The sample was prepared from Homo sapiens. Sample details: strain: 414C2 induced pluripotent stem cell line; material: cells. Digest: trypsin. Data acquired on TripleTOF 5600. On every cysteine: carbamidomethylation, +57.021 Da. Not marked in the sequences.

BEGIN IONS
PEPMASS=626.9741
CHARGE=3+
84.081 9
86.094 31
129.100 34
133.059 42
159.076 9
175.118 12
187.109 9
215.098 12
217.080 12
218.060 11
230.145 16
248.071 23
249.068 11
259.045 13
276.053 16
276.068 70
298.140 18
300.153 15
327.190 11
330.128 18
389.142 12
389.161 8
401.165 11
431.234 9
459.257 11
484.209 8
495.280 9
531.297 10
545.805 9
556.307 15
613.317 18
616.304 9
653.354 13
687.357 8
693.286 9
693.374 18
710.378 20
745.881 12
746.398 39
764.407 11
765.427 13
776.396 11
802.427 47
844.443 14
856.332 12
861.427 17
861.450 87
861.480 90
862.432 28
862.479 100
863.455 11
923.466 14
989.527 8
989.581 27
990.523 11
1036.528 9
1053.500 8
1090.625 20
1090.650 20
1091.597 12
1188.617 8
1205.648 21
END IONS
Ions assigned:
| m/z | ion |
|---|---|
| 175.118 | y1 |
| 693.374 | y5 |
| 764.407 | y6 |
| 861.450 | y7 |
| 431.234 | y7++ |
| 495.280 | y8++ |
| 545.805 | y9++ |
| 1205.648 | y10 |
| 710.378 | y12++ |
| 745.881 | y13++ |
| 802.427 | y14++ |
| 276.068 | b2 |
| 389.142 | b3 |
| 844.443 | y7-NH3 |
| 1188.617 | y10-NH3 |
| 248.071 | a2 |
| 330.128 | internal DVD |
| 401.165 | internal ADVD |
| 84.081 | imm K-NH3 |
| 86.094 | imm L/I |
Peptide call: DCLADVDTKPAYQNLR
Confidence: almost certain
Mods: only the fixed ones | Formula: C79H127N23O28S | Mass error: +3.4 ppm | Matched intensity: 36% | Bonds covered: 10 of 15 | Neutral mass: 1877.900 Da | Order not shown by the fragments: D1-C2, D5-V6, Y12-L15